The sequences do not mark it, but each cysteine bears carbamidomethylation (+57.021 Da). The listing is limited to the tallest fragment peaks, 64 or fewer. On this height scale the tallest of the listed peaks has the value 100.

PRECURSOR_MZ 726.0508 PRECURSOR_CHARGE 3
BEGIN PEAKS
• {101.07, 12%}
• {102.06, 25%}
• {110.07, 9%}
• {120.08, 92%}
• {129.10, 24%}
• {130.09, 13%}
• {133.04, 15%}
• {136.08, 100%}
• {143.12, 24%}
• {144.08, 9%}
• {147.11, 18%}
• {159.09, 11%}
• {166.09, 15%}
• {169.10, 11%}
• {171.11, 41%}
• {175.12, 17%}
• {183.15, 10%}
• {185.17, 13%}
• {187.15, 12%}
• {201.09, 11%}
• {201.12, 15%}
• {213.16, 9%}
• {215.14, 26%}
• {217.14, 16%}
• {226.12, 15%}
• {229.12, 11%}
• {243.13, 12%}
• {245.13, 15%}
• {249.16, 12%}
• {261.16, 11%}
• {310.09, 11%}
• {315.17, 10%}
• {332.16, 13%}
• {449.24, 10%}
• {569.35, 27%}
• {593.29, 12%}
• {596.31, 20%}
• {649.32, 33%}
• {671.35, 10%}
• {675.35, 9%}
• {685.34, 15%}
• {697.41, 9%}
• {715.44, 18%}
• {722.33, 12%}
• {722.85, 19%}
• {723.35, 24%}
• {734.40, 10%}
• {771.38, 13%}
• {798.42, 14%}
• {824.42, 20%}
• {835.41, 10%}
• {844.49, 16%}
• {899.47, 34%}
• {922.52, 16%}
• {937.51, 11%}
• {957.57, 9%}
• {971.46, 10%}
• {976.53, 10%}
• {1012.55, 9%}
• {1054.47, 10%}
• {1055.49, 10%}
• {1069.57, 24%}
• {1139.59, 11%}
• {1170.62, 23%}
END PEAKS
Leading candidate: RAESLNGNETFIEGLADLVK (confidence 90%)
PTMs: none
Elemental formula: C94H154N26O33
Theoretical neutral mass: 2175.1172 Da
Mass error: +6.2 ppm
Explained intensity: 25%
Cleavages seen: 6 of 19
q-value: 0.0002
Organism: Candida albicans
Observed mass: 2175.131 Da
Order taken from the database: R1-N6, G7-E9, T10-F11, G14-V19
Identified fragments: 102.06 [immonium E], 120.08 [immonium F], 129.10 [y1-H2O], 130.09 [y1-NH3], 147.11 [y1], 671.35 [b6], 715.44 [y7], 722.85 [b13-NH3²⁺], 723.35 [b13-NH3²⁺ isotope], 844.49 [y8], 957.57 [y9], 971.46 [b9], 1055.49 [b10-NH3]

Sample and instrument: Taxon: Candida albicans. Protease: trypsin. Precursors were fragmented using HCD; instrument: LTQ Orbitrap Elite.